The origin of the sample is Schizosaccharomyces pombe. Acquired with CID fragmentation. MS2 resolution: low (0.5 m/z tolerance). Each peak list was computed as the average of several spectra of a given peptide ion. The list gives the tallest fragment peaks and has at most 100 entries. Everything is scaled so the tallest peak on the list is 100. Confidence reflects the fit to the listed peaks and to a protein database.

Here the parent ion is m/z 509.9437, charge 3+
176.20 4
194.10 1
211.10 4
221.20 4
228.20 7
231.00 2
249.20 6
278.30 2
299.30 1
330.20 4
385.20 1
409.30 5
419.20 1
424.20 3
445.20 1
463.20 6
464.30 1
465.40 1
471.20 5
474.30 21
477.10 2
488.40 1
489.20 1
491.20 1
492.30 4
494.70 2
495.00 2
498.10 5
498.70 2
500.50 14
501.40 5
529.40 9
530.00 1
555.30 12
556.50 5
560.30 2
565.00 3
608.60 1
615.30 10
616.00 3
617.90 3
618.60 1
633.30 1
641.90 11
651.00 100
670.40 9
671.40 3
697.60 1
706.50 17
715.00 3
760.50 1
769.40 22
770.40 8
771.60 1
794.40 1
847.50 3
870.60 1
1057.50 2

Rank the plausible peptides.
VQATAPISSLEHFK [confident]

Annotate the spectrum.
{"b(2)-NH3": 211.10, "b(2)": 228.20, "y(7)^2+": 424.20, "b(5)": 471.20, "y(9)^2+": 529.40, "y(10)^2+": 565.00, "y(11)^2+": 615.30, "b(12)^2+": 617.90, "y(12)-H2O^2+": 641.90, "y(12)^2+": 651.00, "y(13)^2+": 715.00, "y(7)": 847.50}